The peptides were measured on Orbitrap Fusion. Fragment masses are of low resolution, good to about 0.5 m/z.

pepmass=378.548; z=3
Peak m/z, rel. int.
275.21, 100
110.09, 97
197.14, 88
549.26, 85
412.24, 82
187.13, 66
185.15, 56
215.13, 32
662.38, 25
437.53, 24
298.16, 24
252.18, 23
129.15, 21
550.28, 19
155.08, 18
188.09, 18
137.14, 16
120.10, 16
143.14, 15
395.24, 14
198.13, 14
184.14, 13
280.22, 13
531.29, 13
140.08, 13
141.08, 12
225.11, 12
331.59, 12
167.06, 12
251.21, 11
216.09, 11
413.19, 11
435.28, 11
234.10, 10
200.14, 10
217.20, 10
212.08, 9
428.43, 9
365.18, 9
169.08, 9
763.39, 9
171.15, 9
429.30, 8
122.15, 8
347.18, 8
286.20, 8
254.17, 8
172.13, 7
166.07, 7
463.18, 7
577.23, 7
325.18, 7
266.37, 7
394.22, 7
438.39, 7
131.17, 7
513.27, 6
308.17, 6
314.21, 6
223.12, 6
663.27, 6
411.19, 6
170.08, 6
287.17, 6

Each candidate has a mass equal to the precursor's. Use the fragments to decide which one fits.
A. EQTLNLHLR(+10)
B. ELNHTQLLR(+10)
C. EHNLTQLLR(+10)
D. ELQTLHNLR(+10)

D, peptide ELQTLHNLR(+10). b and y ions with a match: 6 for A, 3 for B, 3 for C and 8 for D.

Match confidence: almost certain
Annotation:
mz,ion
110.09,H immonium
167.06,y1-H2O
185.15,y1
215.13,a2
225.11,b2-H2O
275.21,y4²⁺
280.22,y2-H2O
298.16,y2
331.59,y5²⁺
394.22,y3-H2O
395.24,y3-NH3
412.24,y3
413.19,y3 isotope
549.26,y4
550.28,y4 isotope
662.38,y5
663.27,y5 isotope
763.39,y6